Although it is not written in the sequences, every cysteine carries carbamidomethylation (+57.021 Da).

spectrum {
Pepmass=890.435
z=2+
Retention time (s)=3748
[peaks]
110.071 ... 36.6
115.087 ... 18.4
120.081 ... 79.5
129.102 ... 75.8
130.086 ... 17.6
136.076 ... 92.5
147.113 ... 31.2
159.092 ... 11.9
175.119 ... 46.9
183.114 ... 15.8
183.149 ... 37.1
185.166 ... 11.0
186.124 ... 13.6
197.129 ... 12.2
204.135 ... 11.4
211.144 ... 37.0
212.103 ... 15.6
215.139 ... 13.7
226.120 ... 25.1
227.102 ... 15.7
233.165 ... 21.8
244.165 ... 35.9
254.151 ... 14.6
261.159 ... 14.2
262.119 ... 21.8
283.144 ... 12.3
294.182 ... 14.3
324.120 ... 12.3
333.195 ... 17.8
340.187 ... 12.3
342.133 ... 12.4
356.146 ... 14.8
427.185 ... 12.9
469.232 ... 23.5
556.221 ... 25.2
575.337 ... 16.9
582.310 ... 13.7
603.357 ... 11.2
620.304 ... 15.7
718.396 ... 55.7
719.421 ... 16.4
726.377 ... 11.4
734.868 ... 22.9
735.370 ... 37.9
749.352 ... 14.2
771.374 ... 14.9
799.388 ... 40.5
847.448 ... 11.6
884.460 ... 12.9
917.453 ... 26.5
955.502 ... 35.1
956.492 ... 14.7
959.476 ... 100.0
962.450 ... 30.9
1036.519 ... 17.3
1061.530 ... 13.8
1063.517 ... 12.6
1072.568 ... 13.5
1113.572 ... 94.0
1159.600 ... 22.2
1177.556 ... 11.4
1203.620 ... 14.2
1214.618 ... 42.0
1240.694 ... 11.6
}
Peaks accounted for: 147.113 y1, 294.182 y2, 718.396 y6, 847.448 y7, 1063.517 y9, 1177.556 y10, 262.119 b3, 129.102 y1-H2O, 130.086 y1-NH3, 120.081 imm(F)
Call: FGGVELNTDEPPMVFK
Match confidence: 99%
Runners-up: none in contention
Modified residues: none; Calculated monoisotopic mass: 1778.8549 Da; Intensity explained: 20%; Protein match: Ubiquitin carboxyl-terminal hydrolase 14 (USP14, P40826); Protein positions: 15-30; Measured neutral mass: 1778.855 Da; Order taken from the database: F1-G3, V4-L6, T8-D9, P11-V14

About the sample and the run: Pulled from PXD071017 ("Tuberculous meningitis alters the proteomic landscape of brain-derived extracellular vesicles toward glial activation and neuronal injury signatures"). Sample organism: Oryctolagus cuniculus. Protein cleavage by trypsin. Instrument used: Orbitrap Exploris 240.